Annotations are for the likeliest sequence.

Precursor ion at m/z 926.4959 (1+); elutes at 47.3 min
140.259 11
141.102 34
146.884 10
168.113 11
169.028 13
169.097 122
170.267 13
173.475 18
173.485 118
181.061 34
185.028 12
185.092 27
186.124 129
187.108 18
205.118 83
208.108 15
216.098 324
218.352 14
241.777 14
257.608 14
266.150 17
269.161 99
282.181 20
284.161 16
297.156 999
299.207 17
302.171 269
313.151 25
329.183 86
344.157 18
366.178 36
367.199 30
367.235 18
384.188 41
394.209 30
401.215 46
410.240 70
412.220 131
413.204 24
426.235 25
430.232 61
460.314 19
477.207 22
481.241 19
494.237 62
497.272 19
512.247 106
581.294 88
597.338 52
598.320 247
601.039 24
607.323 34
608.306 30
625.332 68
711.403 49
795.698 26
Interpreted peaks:
  187.108 y2-H2O
  205.118 y2
  216.098 b2
  282.181 int(IPA)
  284.161 y3-H2O
  297.156 int(PAQ)
  302.171 y3
  313.151 int(QPS)
  329.183 b3
  384.188 int(AQPS)
  394.209 int(PAQP)
  410.240 int(QIPA)
  412.220 y4-H2O
  413.204 y4-NH3
  426.235 b4
  430.232 y4
  481.241 int(PAQPS)
  497.272 b5
  581.294 y6-NH3
  597.338 a6
  598.320 y6
  607.323 b6-H2O
  608.306 b6-NH3
  625.332 b6
  711.403 y7
Call: SQIPAQPSV (near certain, 99%)
Formula: C40H67N11O14 | Calculated mass: 925.4869 Da | Taxon: Homo sapiens | Observed mass: 925.489 Da | Residues whose order the peaks leave open: S1-Q2, S8-V9

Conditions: Biological source: Homo sapiens. Experimental condition: run type: fraction series; strain: SK-N-MC expressing HLA-A*02:01; material: cells; health: Ewing sarcoma; treatment: untreated; extract: HLA class I peptides (bb7.2 immunoprecipitation); fraction: 1. No protease was used to prepare these peptides. These spectra were measured on Orbitrap Fusion.